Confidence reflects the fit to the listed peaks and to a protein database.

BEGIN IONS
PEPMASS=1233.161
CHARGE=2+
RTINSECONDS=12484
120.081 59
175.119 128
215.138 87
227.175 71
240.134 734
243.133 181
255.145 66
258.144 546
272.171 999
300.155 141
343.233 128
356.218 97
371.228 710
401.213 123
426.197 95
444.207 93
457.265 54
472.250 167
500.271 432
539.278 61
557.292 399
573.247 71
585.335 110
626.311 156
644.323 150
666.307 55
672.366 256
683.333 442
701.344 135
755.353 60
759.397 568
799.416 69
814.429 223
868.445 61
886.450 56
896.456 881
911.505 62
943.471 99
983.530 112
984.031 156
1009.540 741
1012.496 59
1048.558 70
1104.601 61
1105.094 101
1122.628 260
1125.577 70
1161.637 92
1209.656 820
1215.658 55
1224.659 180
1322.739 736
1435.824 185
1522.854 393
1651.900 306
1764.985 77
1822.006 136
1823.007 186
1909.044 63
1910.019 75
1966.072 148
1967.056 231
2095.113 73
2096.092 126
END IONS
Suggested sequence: (carb)-TLLEGSGLESIISIIHSSLAEPR 0.99
Mods: carbamylation on the N-terminus; Source protein: Fatty acid synthase (FASN, P49327); Protein positions: 2483-2505; Protein's organism: Homo sapiens; Neutral mass: 2464.307 Da
Ion assignments: 175.119 y1, 272.171 y2, 401.213 y3, 472.250 y4, 585.335 y5, 672.366 y6, 759.397 y7, 896.456 y8, 1009.540 y9, 1122.628 y10, 1209.656 y11, 1322.739 y12, 1435.824 y13, 1522.854 y14, 1651.900 y15, 1764.985 y16, 1822.006 y17, 911.505 y17 2+, 1909.044 y18, 1966.072 y19, 983.530 y19 2+, 2095.113 y20, 1104.601 y21 2+, 258.144 b2, 371.228 b3, 500.271 b4, 557.292 b5, 644.323 b6, 701.344 b7, 814.429 b8, 943.471 b9, 255.145 y2-NH3, 240.134 b2-H2O, 539.278 b5-H2O, 626.311 b6-H2O, 683.333 b7-H2O, 1012.496 b10-H2O, 1125.577 b11-H2O, 343.233 a3, 1224.659 p-NH3 2+, 215.138 LE-CO internal, 227.175 LL internal, 243.133 LE internal, 300.155 LEG internal, 356.218 LLE internal, 984.031 y19 2+ 13C, 1105.094 y21 2+ 13C, 1823.007 y17 13C

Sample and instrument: Species of origin: Homo sapiens. Recorded for this sample: run type: fraction series; strain: HEK293; material: cells; dose: 250 µg peptide; fraction: 02. Proteins were proteolysed with trypsin. Fragmented using HCD.